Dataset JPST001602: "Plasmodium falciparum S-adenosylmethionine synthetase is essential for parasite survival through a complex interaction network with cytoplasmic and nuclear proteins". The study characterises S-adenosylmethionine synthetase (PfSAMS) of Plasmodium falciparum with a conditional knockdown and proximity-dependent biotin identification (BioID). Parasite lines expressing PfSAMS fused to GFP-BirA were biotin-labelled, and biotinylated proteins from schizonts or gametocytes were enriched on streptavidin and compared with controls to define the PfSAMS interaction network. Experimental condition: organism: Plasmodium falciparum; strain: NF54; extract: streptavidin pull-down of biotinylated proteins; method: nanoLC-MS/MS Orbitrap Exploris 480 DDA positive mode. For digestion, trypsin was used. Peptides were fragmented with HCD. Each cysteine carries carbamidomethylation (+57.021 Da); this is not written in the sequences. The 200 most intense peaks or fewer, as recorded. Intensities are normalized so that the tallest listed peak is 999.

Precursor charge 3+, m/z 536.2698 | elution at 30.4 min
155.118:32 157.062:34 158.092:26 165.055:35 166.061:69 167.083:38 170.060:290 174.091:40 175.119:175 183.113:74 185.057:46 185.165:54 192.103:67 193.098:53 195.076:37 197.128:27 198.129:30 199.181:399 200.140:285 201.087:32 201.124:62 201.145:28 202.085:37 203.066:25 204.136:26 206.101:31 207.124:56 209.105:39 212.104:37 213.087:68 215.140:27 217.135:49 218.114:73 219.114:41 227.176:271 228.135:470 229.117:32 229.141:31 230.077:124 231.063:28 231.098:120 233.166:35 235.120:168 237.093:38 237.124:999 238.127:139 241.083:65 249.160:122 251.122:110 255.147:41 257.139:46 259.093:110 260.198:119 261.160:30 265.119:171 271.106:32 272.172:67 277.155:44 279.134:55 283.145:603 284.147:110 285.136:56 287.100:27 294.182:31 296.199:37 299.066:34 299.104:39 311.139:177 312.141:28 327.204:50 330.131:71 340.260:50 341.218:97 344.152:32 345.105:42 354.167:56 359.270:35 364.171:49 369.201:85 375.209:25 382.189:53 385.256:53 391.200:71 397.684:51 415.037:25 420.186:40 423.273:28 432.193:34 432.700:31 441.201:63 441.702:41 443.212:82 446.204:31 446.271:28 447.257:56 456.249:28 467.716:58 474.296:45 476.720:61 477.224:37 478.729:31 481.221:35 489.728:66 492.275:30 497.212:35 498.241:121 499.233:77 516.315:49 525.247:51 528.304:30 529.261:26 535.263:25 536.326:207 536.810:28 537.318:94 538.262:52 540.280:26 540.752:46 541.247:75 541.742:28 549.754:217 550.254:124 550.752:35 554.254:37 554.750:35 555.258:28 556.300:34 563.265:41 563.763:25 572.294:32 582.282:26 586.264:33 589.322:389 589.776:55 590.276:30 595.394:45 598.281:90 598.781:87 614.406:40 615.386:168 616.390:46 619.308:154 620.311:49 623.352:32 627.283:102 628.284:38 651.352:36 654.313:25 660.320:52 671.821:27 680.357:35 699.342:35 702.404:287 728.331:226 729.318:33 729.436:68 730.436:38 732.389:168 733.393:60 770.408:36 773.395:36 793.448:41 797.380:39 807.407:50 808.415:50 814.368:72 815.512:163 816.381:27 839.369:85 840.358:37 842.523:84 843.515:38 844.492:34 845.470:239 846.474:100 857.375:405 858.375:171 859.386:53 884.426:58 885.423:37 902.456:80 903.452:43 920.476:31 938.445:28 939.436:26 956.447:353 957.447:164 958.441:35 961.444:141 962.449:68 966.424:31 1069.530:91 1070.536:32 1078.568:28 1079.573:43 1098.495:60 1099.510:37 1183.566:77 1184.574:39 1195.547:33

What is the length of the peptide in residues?
Residues: 13.

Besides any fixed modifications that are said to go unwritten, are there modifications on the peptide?
No reportable modification.

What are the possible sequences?
FYINIVETEEGHR
Match probability: 99%

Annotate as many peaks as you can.
a2+ = 283.145, y7+ = 857.375, y8+ = 956.447, y6+ = 728.331, b2+ = 311.139, y1+ = 175.119, y7+ isotope = 858.375, y8+ isotope = 957.447, y4+ = 498.241, a2+ isotope = 284.147, y5+ = 627.283, internal INI = 341.218, y9+ = 1069.530, y3+ = 369.201, y7-H2O+ = 839.369, y10+ = 1183.566, internal YIN = 391.200, y7+ 2nd isotope = 859.386, b4+ = 538.262, internal NIV = 327.204, y7-H2O++ = 420.186, y10+ isotope = 1184.574, y5+ isotope = 628.284, b5+ = 651.352, y4-NH3+ = 481.221, a5+ = 623.352, y9+ isotope = 1070.536, y8++ = 478.729, b2+ isotope = 312.141, y1-NH3+ = 158.092

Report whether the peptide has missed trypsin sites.
No, none.

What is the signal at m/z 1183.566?
m/z 1183.566: y10+, the last 10 residues (NIVETEEGHR), charge 1+.

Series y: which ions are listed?
y1, y3, y4, y5, y6, y7, y8, y9 and y10.

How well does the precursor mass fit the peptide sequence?
That is an error of +5.5 ppm, since the calculated m/z is 536.2669.